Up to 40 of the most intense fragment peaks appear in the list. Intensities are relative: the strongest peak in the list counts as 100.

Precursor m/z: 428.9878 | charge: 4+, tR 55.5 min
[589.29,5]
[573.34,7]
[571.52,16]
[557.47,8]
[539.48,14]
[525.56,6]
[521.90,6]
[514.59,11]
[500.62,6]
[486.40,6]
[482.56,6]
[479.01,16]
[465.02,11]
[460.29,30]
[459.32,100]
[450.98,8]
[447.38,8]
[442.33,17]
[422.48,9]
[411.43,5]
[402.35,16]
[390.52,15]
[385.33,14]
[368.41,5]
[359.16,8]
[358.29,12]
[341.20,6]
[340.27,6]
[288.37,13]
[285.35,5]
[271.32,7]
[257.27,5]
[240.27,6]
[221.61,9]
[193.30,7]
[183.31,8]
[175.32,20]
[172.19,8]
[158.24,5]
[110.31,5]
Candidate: GYHKPIM(+15.99)LAGGIGNIR, high, 99%
Modifications: oxidation on M7
Molecular formula: C76H125N23O20S
Monoisotopic mass: 1711.9192 Da
Mass error: +1.7 ppm
Bonds covered: 10 of 15
Neutral mass: 1711.922 Da
Residues whose order the peaks leave open: G1-H3, P5-M7
Explained peaks: 175.32 y1 | 288.37 y2 | 402.35 y3 | 459.32 y4 | 358.29 b3 | 486.40 b4 | 422.48 b7++ | 479.01 b8++ | 514.59 b9++ | 571.52 b11++ | 158.24 y1-NH3 | 271.32 y2-NH3 | 385.33 y3-NH3 | 442.33 y4-NH3 | 340.27 b3-H2O | 193.30 a2 | 110.31 immonium H | 460.29 y4 M+1

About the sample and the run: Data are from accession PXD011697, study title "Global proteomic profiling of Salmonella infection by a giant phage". Organism of origin: Salmonella phage SPN3US. Conditions of this sample: material: cells; medium: M9CA medium with glucose. The proteins had been digested by trypsin. The mass spectrometer was Orbitrap Fusion Lumos. MS2 resolution: low (0.5 m/z tolerance).